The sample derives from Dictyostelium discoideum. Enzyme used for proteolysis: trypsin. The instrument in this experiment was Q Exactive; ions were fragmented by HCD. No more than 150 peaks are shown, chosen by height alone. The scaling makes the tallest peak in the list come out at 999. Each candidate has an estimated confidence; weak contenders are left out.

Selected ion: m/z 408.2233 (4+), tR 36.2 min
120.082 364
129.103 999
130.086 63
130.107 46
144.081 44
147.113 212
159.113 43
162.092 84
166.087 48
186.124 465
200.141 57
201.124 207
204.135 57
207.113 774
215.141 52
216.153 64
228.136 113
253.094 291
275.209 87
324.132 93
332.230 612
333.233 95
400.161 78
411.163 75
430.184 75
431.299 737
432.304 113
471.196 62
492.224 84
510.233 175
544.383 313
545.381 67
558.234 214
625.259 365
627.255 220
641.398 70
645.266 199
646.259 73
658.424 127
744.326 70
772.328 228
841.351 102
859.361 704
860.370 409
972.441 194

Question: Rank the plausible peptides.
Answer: SFDHASVDINLVGKK - 0.99

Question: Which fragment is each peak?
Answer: 120.082 (imm(F)) | 129.103 (y1-H2O) | 130.086 (y1-NH3) | 130.107 (y1-H2O iso1) | 147.113 (y1) | 186.124 (int GK) | 200.141 (int IN-CO) | 207.113 (a2) | 216.153 (y4^2+) | 228.136 (int IN) | 253.094 (int DH) | 275.209 (y2) | 324.132 (int DHA) | 332.230 (y3) | 333.233 (y3 iso1) | 400.161 (int FDH) | 411.163 (int DHAS) | 430.184 (b8^2+) | 431.299 (y4) | 432.304 (y4 iso1) | 544.383 (y5) | 558.234 (b5) | 627.255 (b6-H2O) | 641.398 (y6-NH3) | 645.266 (b6) | 658.424 (y6) | 841.351 (b8-H2O) | 859.361 (b8) | 860.370 (b8 iso1) | 972.441 (b9)